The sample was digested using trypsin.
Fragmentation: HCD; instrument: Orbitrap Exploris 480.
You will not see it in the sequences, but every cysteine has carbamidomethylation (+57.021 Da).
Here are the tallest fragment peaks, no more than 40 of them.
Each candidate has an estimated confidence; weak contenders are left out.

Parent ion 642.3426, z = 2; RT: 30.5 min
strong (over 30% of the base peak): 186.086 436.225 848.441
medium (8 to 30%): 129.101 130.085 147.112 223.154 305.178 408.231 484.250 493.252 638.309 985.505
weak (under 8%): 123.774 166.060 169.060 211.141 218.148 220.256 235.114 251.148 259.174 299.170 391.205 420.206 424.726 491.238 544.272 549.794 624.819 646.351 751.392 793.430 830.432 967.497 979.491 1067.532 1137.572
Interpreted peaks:
m/z 147.112: y1
m/z 218.148: y2
m/z 305.178: y3
m/z 420.206: y4
m/z 491.238: y5
m/z 638.309: y6
m/z 751.392: y7
m/z 848.441: y8
m/z 424.726: y8(2+)
m/z 985.505: y9
m/z 493.252: y9(2+)
m/z 549.794: y10(2+)
m/z 186.086: b2
m/z 299.170: b3
m/z 436.225: b4
m/z 793.430: b7
m/z 979.491: b9
m/z 1137.572: b11
m/z 129.101: y1-H2O
m/z 130.085: y1-NH3
m/z 830.432: y8-H2O
m/z 967.497: y9-H2O
m/z 484.250: y9-H2O(2+)
m/z 169.060: b2-NH3
m/z 408.231: a4
m/z 211.141: int PI
m/z 223.154: int IH-CO
m/z 251.148: int IH
m/z 544.272: int PIFAD
Proposed sequence: GQIHPIFADSAK - 99%
Modifications: none; Formula: C58H90N16O17; Error: +2.9 ppm; Matched intensity: 92%; Bonds covered: 10 of 11; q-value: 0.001; Specificity: one end was not made by the enzyme; Order taken from the database: G1-Q2